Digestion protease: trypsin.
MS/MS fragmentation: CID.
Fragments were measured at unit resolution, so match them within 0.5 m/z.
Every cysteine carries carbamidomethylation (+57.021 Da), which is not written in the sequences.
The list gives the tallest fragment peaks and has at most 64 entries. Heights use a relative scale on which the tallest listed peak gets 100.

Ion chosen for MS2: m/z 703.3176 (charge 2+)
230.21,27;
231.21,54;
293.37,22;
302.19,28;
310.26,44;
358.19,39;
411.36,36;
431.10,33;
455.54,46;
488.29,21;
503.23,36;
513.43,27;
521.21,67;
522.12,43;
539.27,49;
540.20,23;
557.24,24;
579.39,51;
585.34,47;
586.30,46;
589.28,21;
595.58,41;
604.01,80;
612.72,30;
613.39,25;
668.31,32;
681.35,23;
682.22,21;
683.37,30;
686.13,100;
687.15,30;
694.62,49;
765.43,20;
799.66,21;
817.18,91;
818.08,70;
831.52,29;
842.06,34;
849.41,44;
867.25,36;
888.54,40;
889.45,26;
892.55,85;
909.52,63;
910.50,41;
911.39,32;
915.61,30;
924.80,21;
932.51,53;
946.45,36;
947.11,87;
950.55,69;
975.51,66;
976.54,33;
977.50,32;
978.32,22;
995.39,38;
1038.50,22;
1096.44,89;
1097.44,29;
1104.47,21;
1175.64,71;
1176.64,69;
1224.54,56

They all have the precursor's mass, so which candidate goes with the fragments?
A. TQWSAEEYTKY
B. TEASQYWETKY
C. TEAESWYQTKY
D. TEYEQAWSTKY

Answer: C (TEAESWYQTKY). How many b and y ions does each candidate match? 9 for A, 12 for B, 16 for C and 8 for D.

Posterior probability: 0.99
Peaks accounted for: 231.21 (b2), 302.19 (b3), 310.26 (y2), 411.36 (y3), 431.10 (b4), 488.29 (y7++), 539.27 (y4), 540.20 (y4 isotope), 612.72 (b10++), 694.62 (prec-H2O++), 867.25 (b7), 888.54 (y6), 889.45 (y6 isotope), 975.51 (y7), 976.54 (y7 isotope), 995.39 (b8), 1096.44 (b9), 1097.44 (b9 isotope), 1104.47 (y8), 1175.64 (y9), 1224.54 (b10)